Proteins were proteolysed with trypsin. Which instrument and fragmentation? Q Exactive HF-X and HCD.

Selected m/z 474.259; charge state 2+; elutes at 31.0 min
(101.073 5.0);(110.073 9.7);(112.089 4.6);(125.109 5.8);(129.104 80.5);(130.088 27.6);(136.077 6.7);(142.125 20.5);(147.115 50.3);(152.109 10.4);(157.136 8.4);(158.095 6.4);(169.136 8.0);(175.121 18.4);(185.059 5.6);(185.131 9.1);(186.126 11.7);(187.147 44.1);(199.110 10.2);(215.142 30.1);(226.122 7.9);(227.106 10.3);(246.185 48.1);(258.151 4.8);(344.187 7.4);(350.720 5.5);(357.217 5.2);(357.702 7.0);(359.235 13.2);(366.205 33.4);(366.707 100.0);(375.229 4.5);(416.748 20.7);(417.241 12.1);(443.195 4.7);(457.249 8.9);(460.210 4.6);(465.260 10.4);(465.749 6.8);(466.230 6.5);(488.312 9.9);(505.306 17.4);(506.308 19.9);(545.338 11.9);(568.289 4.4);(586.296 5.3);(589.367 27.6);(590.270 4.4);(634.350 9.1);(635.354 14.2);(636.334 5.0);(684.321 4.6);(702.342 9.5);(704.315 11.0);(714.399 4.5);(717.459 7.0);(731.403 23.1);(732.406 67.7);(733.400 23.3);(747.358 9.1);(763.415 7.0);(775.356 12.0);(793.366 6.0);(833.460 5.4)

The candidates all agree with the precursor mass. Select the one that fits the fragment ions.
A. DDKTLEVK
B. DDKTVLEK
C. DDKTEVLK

A; DDKTLEVK. Ion types: b and y; matched: 10 for A, 7 for B and 7 for C.

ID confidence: 0.90
Fragment ions: 129.104 = y1-H2O, 130.088 = y1-NH3, 147.115 = y1, 246.185 = y2, 344.187 = int. TLE, 350.720 = y6-NH3++, 357.217 = y3-H2O, 359.235 = y6++, 375.229 = y3, 416.748 = y7++, 460.210 = b4, 465.260 = precursor-H2O++, 465.749 = precursor-NH3++, 488.312 = y4, 589.367 = y5, 702.342 = b6, 717.459 = y6